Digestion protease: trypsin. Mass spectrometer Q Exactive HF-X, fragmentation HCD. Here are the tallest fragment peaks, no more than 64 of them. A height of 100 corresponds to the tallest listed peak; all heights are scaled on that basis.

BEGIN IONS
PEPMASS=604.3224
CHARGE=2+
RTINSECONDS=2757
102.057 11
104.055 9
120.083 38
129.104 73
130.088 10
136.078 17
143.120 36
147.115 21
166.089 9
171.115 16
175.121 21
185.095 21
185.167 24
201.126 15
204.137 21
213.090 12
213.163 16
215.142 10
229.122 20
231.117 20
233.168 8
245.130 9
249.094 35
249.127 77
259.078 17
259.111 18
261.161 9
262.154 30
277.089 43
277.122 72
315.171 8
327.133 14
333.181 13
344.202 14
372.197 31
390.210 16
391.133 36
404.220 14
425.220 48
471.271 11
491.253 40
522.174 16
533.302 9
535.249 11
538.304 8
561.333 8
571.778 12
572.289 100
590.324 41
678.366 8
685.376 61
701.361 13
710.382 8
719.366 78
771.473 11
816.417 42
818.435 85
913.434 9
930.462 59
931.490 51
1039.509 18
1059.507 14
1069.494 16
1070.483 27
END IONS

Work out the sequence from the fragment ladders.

The neutral mass of the precursor (m/z 604.3224, 2+) is 1206.630 Da.

y ions read from the C-terminal end; the starting point is water plus a proton (19.018):
y1 147.115: +128.097 = K
y2 204.137: +57.022 = G
y3 333.181: +129.044 = E
y4 404.220: +71.039 = A
y5 491.253: +87.033 = S
y6 590.324: +99.071 = V
y7 719.366: +129.042 = E
y8 818.435: +99.069 = V
The whole peptide (MH+) lies 389.20 above the last y ion, matching an unassigned stretch

Take a proton (1.007) as the start and read the b series from the N-terminus:
b2 277.122: +276.115 = possibly E + F (order not shown)
b3 390.210: +113.088 = L/I

Result: {276.115}LVEVSAEGK, incomplete where a mass is shown. Mass does not tell L from I, so L stands for either.

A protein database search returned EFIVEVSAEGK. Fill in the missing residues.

- EF: calculated 276.111, observed 276.115
Calculated mass 1206.613 Da; observed 1206.630 Da.

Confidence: near certain
Annotation: {"147.115": "y1+", "204.137": "y2+", "333.181": "y3+", "404.220": "y4+", "491.253": "y5+", "590.324": "y6+", "719.366": "y7+", "818.435": "y8+", "277.122": "b2+", "390.210": "b3+", "129.104": "y1-H2O+", "130.088": "y1-NH3+", "315.171": "y3-H2O+", "701.361": "y7-H2O+", "259.111": "b2-H2O+", "372.197": "b3-H2O+", "471.271": "b4-H2O+", "102.057": "a1+", "249.127": "a2+", "120.083": "immonium F"}
Likely also present: M[+15.9949]ENMLFYSR, charge 2, m/z 603.78; its peaks: y1+ 175.121, y2+ 262.154, b2+ 277.089, b3+ 391.133, y3+ 425.220, b4+ 522.174, y4+ 572.289, y5+ 685.376, y6+ 816.417, y7+ 930.462, y8+ 1059.507